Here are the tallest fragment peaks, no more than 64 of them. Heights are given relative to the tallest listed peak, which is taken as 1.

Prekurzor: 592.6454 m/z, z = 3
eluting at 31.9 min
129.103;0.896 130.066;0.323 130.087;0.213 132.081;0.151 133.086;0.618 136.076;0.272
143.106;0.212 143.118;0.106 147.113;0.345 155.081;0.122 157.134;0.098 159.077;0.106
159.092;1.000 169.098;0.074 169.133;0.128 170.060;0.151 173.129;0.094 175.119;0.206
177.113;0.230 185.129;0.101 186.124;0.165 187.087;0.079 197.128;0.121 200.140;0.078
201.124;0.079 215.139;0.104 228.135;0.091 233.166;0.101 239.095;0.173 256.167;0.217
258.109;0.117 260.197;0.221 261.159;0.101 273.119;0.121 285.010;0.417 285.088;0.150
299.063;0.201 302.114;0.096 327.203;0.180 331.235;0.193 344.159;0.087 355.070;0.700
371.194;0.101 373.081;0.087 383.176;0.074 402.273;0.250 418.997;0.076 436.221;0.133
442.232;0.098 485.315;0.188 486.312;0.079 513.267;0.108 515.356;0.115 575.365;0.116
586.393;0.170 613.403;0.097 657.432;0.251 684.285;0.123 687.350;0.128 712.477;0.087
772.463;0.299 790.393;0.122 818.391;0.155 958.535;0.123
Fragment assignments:
y1	147.113
y2	260.197
y3	331.235
y4	402.273
y5	515.356
y6	586.393
y7	657.432
y8	772.463
y9	958.535
b2	186.124
b4	436.221
b7	687.350
b8	818.391
y1-H2O	129.103
y1-NH3	130.087
b2-NH3	169.098
a8	790.393
internal-AAL	256.167
internal-DAA	258.109
internal-AALA	327.203
internal-DAAL	371.194
internal-PPGM	383.176
internal-PPGMWD	684.285
imm Y	136.076
imm W	159.092
Best hit: GKSYPPGMWDAALAALK
ID confidence: very strong, 99%
Theoretical neutral mass: 1774.9076 Da | Matched intensity: 49% | Backbone bonds with an ion: 12 of 16 | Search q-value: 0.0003 | Protein match: Pyruvate, phosphate dikinase (ppdK, A0A0K2GF53) | Protein positions: 59-75 | Organism: Nitrospira moscoviensis | Residues whose order the peaks leave open: G1-K2, S3-Y4, P5-G7

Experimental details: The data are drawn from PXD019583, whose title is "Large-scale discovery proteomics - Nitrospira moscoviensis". Biological source: Nitrospira moscoviensis. Protein cleavage by trypsin. The data come from Q Exactive.